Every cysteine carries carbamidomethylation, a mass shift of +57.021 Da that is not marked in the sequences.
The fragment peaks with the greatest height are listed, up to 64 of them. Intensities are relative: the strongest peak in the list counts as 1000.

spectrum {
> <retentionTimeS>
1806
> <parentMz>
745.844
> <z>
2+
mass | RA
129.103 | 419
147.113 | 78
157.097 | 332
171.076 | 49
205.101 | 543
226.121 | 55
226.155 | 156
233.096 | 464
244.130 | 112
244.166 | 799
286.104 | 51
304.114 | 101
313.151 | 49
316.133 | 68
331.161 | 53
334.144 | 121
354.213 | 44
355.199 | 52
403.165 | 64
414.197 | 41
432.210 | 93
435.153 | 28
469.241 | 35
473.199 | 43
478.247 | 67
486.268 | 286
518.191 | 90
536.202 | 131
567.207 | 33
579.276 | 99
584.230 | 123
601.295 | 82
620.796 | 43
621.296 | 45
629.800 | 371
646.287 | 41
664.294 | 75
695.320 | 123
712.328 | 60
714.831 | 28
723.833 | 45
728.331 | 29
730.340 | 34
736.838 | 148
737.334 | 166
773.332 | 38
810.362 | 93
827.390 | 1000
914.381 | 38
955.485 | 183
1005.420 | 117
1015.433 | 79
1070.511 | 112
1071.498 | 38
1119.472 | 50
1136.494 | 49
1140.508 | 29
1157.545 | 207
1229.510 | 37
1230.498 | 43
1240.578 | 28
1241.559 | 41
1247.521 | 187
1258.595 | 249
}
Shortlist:
1) TMTSDKPEDNQPK (prob. 99%)
PTMs: none | Molecular formula: C60H99N17O25S | Cleavages seen: 12 of 12 | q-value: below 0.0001 | Measured neutral mass: 1489.673 Da | Stretches of unproven order: none
Interpreted peaks: 129.10 [y1-H2O] | 147.11 [y1] | 205.10 [a2] | 226.12 [QP internal] | 226.16 [y2-H2O] | 233.10 [b2] | 244.13 [DK internal] | 244.17 [y2] | 286.10 [TSD-H2O internal] | 304.11 [TSD internal] | 313.15 [SDK-H2O internal] | 316.13 [b3-H2O] | 331.16 [SDK internal] | 334.14 [b3] | 354.21 [y3-H2O] | 355.20 [y3-NH3] | 403.17 [b4-H2O] | 414.20 [y7++] | 432.21 [TSDK internal] | 435.15 [MTSD internal] | 469.24 [y4-NH3] | 478.25 [y8++] | 486.27 [y4] | 518.19 [b5-H2O] | 536.20 [b5] | 579.28 [y10++] | 584.23 [PEDNQ internal] | 601.30 [y5] | 620.80 [y11-H2O++] | 621.30 [y11-H2O++ M+1] | 629.80 [y11++] | 646.29 [b6-H2O] | 664.29 [b6] | 695.32 [y12++] | 712.33 [y6-H2O] | 730.34 [y6] | 736.84 [p-H2O++] | 737.33 [p-NH3++] | 810.36 [y7-NH3] | 827.39 [y7] | 955.49 [y8] | 1005.42 [b9] | 1070.51 [y9] | 1119.47 [b10] | 1140.51 [y10-NH3] | 1157.55 [y10] | 1229.51 [b11-H2O] | 1230.50 [b11-NH3] | 1240.58 [y11-H2O] | 1241.56 [y11-NH3] | 1247.52 [b11] | 1258.60 [y11]

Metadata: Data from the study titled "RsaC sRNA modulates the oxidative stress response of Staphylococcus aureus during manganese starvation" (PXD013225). This sample is of Staphylococcus aureus origin. Conditions of this sample: material: cytoplasmic proteins; method: label-free nanoLC-MS/MS. Digestion protease: trypsin.